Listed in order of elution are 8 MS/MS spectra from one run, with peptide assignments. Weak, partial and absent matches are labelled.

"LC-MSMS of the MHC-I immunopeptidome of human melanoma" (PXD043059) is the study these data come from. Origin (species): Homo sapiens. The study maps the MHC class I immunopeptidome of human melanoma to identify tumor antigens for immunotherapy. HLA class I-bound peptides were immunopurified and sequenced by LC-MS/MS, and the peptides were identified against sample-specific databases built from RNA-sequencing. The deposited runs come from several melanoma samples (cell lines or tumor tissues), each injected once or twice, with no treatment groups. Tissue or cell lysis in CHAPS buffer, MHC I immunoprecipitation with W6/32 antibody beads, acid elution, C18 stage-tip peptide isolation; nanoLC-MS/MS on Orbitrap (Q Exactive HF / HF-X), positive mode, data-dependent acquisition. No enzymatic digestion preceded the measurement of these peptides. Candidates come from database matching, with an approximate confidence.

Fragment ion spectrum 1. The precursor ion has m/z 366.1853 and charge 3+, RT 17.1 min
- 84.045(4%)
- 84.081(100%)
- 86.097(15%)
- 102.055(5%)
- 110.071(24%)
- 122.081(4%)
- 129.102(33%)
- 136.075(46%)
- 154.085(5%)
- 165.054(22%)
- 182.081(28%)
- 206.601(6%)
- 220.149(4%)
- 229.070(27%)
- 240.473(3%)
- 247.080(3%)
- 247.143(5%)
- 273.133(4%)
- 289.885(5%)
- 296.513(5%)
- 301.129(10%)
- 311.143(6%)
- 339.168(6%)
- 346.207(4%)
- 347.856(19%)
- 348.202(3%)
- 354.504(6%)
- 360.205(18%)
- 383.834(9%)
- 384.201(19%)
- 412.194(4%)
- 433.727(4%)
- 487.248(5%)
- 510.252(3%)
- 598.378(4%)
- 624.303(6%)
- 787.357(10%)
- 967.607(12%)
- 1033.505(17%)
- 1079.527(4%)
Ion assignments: y1 at 182.081; y4 at 510.252; b3-NH3 at 412.194; b3-NH3++ at 206.601; imm(E-H2O) at 84.045; imm(K-NH3) at 84.081; imm(E) at 102.055; imm(H) at 110.071; imm(Y) at 136.075
Best candidate: KYHSAKEAY - 0.75

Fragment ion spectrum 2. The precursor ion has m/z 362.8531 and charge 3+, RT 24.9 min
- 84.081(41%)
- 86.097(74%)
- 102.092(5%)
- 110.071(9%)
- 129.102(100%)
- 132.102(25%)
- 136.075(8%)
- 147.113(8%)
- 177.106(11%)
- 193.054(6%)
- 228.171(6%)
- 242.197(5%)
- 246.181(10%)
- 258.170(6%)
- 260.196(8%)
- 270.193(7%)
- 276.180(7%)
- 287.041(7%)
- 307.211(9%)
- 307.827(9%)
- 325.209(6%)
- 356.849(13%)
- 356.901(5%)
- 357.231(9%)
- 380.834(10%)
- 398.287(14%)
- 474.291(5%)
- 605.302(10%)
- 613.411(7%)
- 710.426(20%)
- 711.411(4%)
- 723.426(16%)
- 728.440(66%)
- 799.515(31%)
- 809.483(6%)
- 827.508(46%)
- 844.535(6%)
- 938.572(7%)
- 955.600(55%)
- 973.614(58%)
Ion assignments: y5 at 605.302; parent-H2O+++ at 356.849; imm(H) at 110.071
Best candidate: RSHTGERPF - 0.45
Probable co-eluting peptide: RLKSKDVKL/3 at m/z 362.90, with y1 at 132.102; y2 at 260.196; b2 at 270.193; b3 at 398.287; y4 at 474.291; b5 at 613.411; b6 at 728.440; b7 at 827.508; b8 at 955.600

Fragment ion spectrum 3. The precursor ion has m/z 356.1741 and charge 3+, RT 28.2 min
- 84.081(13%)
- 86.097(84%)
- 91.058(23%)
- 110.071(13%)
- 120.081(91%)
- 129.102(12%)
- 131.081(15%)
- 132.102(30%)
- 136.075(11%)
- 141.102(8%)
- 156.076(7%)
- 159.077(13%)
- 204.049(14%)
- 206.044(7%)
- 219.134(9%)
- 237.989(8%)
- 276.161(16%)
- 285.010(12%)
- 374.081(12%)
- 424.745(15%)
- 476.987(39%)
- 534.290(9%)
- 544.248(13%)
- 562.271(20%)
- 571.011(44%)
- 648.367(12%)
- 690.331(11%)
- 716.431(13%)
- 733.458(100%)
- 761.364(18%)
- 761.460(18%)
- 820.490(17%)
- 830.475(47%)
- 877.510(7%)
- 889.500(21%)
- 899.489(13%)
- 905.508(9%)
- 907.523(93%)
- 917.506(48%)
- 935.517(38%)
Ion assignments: y4 at 562.271; y5 at 690.331; y6 at 761.364; imm(H) at 110.071; imm(F) at 120.081; imm(Y) at 136.075
Best candidate: FSAAQHRSY - 0.80

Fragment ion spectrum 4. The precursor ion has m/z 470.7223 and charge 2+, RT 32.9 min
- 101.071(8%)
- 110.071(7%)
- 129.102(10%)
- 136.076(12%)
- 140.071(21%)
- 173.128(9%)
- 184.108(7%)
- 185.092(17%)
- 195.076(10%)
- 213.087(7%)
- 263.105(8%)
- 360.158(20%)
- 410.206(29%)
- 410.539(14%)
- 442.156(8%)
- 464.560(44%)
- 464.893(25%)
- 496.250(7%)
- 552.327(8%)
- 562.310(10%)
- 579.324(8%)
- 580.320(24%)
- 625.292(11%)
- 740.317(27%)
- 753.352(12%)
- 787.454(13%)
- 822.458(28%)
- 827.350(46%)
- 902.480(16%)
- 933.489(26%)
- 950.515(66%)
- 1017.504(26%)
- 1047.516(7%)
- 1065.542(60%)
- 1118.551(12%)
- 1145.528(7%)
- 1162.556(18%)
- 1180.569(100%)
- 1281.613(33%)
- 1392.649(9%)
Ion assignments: y4 at 496.250; y5 at 625.292; y6 at 740.317; y7 at 827.350; a2 at 173.128; imm(Y) at 136.076
Best candidate: ISDEASRY - 0.90

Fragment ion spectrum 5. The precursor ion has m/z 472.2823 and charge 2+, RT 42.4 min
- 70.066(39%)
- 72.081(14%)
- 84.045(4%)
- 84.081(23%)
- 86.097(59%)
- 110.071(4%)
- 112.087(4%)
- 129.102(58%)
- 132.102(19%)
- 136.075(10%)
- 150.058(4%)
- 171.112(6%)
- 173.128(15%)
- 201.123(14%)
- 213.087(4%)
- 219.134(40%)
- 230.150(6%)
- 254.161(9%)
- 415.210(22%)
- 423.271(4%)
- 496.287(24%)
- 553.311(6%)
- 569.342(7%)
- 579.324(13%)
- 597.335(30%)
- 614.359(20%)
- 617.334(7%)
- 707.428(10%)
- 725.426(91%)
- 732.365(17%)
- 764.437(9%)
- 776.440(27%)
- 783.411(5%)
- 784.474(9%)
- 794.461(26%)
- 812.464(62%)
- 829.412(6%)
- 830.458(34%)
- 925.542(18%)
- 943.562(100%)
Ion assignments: y1 at 132.102; y2 at 219.134; b2 at 254.161; b4 at 496.287; b5 at 597.335; b6 at 725.426; b7 at 812.464; y2-H2O at 201.123; b5-H2O at 579.324; a5 at 569.342; parent at 943.562; internal TK at 230.150; imm(P) at 70.066; imm(E-H2O) at 84.045; imm(K-NH3) at 84.081; imm(L/I) at 86.097; imm(R-NH3) at 112.087
Best candidate: PRLETKSL - 0.90

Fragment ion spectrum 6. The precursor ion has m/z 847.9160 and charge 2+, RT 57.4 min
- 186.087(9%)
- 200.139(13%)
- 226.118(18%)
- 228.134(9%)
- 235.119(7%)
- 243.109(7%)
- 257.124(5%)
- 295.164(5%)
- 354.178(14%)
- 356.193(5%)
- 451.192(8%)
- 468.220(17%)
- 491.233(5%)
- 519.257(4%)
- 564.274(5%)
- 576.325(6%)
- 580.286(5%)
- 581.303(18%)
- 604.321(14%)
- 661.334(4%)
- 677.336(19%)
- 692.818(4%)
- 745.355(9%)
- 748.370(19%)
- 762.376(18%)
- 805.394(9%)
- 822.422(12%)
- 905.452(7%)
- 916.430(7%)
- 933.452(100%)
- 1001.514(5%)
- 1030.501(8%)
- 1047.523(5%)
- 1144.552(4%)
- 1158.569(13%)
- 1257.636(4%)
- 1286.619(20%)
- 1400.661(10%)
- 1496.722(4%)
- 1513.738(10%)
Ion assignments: y2 at 295.164; y6 at 762.376; b2 at 186.087; b3 at 257.124; b4 at 354.178; b5 at 491.233; b6 at 604.321; b7 at 661.334; b8 at 748.370; b9 at 805.394; b10 at 933.452; b11 at 1030.501; b12 at 1158.569; b13 at 1286.619; b14 at 1400.661; b15 at 1513.738; y4-H2O at 519.257; y6-NH3 at 745.355; b10-NH3 at 916.430; b15-NH3 at 1496.722; a6 at 576.325; a10 at 905.452; internal NL-CO at 200.139; internal QP at 226.118; internal NL at 228.134; internal PH at 235.119; internal QN at 243.109; internal QNL at 356.193; internal PQQN at 468.220; internal PQQNL at 581.303
Best candidate: GQAPHLGSGQPQQNLY - 0.99

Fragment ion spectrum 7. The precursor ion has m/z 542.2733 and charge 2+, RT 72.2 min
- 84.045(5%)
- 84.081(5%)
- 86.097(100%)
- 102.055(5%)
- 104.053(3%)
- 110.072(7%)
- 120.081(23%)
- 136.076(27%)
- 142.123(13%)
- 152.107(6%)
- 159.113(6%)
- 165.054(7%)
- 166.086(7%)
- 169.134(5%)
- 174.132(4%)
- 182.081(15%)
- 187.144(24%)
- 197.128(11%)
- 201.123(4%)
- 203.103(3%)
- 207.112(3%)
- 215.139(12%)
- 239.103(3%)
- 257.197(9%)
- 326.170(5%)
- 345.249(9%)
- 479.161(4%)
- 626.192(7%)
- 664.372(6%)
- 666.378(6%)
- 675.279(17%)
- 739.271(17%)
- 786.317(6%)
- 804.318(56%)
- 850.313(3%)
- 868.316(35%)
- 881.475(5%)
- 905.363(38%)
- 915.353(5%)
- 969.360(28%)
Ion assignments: nothing assigned
Best candidate: unidentified

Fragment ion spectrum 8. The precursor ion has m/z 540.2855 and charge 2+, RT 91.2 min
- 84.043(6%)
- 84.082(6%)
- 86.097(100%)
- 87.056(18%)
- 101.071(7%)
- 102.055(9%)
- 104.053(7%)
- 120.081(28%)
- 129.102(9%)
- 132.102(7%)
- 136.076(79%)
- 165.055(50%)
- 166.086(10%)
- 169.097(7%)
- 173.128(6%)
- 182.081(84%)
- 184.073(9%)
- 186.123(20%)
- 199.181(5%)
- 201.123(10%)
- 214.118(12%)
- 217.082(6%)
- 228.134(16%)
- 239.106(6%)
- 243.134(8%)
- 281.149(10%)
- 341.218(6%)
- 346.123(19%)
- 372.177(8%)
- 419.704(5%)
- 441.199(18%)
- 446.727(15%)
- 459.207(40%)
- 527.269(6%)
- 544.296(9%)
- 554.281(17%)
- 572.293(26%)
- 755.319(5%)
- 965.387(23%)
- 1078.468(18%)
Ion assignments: y1 at 182.081; y2 at 281.149; b2 at 243.134; b4 at 459.207; b4-H2O at 441.199; a1 at 102.055; internal IS-CO at 173.128; internal IS at 201.123; internal SE at 217.082; internal VQ at 228.134; internal VQL at 341.218; imm(E-H2O) at 84.043; imm(L/I) at 86.097; imm(Q) at 101.071; imm(Y) at 136.076
Best candidate: EISEVQLVY - 0.85